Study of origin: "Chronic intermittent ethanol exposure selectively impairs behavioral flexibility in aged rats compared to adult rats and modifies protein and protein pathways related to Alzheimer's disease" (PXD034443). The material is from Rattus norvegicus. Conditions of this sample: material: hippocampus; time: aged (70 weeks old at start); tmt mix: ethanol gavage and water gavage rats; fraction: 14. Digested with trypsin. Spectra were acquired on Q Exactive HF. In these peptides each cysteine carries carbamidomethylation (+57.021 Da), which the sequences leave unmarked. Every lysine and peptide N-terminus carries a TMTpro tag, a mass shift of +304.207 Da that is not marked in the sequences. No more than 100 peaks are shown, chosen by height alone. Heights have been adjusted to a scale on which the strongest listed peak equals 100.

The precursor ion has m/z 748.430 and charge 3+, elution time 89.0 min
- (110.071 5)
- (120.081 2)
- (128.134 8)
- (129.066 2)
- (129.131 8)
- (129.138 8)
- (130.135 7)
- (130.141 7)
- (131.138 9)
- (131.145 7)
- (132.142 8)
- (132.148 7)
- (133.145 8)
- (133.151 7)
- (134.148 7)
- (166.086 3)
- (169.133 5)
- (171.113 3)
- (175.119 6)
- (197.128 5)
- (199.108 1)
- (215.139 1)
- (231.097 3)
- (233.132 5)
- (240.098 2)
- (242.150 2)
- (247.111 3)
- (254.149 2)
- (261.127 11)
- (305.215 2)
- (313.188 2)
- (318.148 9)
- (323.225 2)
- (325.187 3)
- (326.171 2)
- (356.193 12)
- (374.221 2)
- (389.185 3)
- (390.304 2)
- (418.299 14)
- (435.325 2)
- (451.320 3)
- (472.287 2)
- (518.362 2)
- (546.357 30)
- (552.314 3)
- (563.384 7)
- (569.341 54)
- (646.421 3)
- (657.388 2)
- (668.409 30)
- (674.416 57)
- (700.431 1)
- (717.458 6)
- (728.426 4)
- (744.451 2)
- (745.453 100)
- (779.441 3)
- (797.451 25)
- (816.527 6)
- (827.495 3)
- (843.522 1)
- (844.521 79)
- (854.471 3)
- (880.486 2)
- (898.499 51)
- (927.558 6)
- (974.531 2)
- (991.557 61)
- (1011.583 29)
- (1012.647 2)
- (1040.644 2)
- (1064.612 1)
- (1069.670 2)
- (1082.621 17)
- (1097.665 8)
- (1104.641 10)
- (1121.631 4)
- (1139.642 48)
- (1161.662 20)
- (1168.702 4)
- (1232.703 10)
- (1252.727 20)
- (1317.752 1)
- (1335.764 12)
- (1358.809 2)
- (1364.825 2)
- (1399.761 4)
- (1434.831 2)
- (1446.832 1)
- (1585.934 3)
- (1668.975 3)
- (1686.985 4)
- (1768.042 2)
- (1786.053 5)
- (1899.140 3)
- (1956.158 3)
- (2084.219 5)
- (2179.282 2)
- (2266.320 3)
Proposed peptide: LQQAVM(+15.99)LGALTEVPVPTR
Estimated probability: 99%
Formula: C93[13C]7H172N24[15N]2O29S
Theoretical neutral mass: 2242.2680 Da
Explained intensity: 92%
Bonds covered: 15 of 17
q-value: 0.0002
Neutral mass: 2242.268 Da
Fragment assignments:
tag reporter: 128.134
int. GA: 129.066
tag reporter: 129.131
tag reporter: 129.138
tag reporter: 130.135
tag reporter: 130.141
tag reporter: 131.138
tag reporter: 131.145
tag reporter: 132.142
tag reporter: 132.148
tag reporter: 133.145
tag reporter: 133.151
tag reporter: 134.148
int. VP-CO: 169.133
int. AV: 171.113
y1+: 175.119
int. VP: 197.128
int. PT: 199.108
int. LT: 215.139
int. TE: 231.097
int. M(+15.99)L-CO: 233.132
int. LGA: 242.150
int. VM(+15.99): 247.111
int. M(+15.99)L: 261.127
whole tag: 305.215
int. AVM(+15.99): 318.148
int. EVP: 326.171
y3-NH3+: 356.193
int. M(+15.99)LGA: 389.185
a1+: 390.304
b1+: 418.299
y4+: 472.287
a2+: 518.362
b2+: 546.357
y5-NH3+: 552.314
y5+: 569.341
a3+: 646.421
b3-NH3+: 657.388
y6+: 668.409
b3+: 674.416
a4+: 717.458
b4-NH3+: 728.426
b4+: 745.453
y7-H2O+: 779.441
y7+: 797.451
a5+: 816.527
b5-NH3+: 827.495
b5+: 844.521
y8-H2O+: 880.486
y8+: 898.499
b6-CH4SO+: 927.558
b6-NH3+: 974.531
b6+: 991.557
y9+: 1011.583
b7-CH4SO+: 1040.644
y10-H2O+: 1064.612
y10+: 1082.621
b8-CH4SO+: 1097.665
b7+: 1104.641
y11-H2O+: 1121.631
y11+: 1139.642
b8+: 1161.662
b9-CH4SO+: 1168.702
b9+: 1232.703
y12+: 1252.727
y13-CH4SO+: 1335.764
y13+: 1399.761
y14-CH4SO+: 1434.831
b11+: 1446.832